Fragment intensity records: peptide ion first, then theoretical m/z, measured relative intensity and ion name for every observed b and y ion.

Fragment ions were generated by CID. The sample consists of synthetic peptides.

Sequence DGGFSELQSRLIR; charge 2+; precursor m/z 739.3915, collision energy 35
401.287	1	y_3
443.285	4	y_7++
653.367	2	y_11++
681.878	100	y_12++
706.304	1	b_7
1077.496	1	b_10
1190.580	1	b_11
1303.664	4	b_12

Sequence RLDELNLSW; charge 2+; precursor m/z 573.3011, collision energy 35
205.097	36	y_1
292.129	49	y_2
385.219	2	b_3
405.213	9	y_3
427.740	7	b_7++
471.256	17	b_8++
514.262	4	b_4
519.256	7	y_4
627.346	12	b_5
632.340	3	y_5
741.389	17	b_6
854.473	76	b_7
941.505	100	b_8

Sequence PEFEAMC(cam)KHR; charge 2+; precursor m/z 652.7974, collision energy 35
227.103	16	b_2
312.178	42	y_2
374.171	13	b_3
401.694	7	y_6++
440.273	14	y_3
466.215	3	y_7++
503.214	16	b_4
539.750	100	y_8++
565.742	2	b_9++
574.251	17	b_5
600.303	39	y_4
604.271	27	y_9++
705.291	10	b_6
731.344	41	y_5
802.381	57	y_6
865.322	9	b_7
931.424	28	y_7
993.417	32	b_8
1078.492	37	y_8
1130.476	3	b_9
1207.535	3	y_9

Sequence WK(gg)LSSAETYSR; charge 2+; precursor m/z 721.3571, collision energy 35
262.151	4	y_2
394.208	2	b_6++
425.214	5	y_3
429.224	23	b_2
526.262	14	y_4
542.309	23	b_3
590.785	2	b_9++
628.318	12	y_10++
629.341	5	b_4
655.305	9	y_5
726.342	2	y_6
787.410	3	b_6
813.374	15	y_7
900.406	47	y_8
916.452	5	b_7
1013.490	100	y_9
1017.500	2	b_8
1180.563	2	b_9
1267.595	1	b_10

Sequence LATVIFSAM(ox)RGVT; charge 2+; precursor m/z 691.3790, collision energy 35
385.245	3	b_4
432.257	3	y_4
498.329	5	b_5
499.260	1	y_9++
553.805	13	b_10++
579.292	4	y_5
582.316	75	b_11++
599.318	3	y_11++
631.850	100	b_12++
645.397	4	b_6
650.329	5	y_6
732.429	1	b_7
737.361	11	y_7
803.466	1	b_8
884.429	13	y_8
950.502	1	b_9
997.514	7	y_9
1106.603	4	b_10
1163.624	13	b_11

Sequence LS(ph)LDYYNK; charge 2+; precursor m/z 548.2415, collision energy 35
261.156	38	y_2
281.090	30	b_2
294.145	4	y_4++
351.658	2	y_5++
394.174	5	b_3
408.200	16	y_6++
424.219	64	y_3
491.700	47	y_7++
509.201	43	b_4
587.282	64	y_4
672.264	14	b_5
702.309	79	y_5
815.393	100	y_6
835.327	19	b_6
949.370	13	b_7
982.392	30	y_7

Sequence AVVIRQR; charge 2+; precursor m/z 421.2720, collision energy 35
171.113	68	b_2
175.119	79	y_1
270.181	41	b_3
286.685	26	y_4++
303.178	53	y_2
334.216	3	b_6++
336.219	94	y_5++
383.265	100	b_4
385.753	43	y_6++
459.279	18	y_3
539.366	44	b_5
572.363	28	y_4
667.425	51	b_6
671.431	29	y_5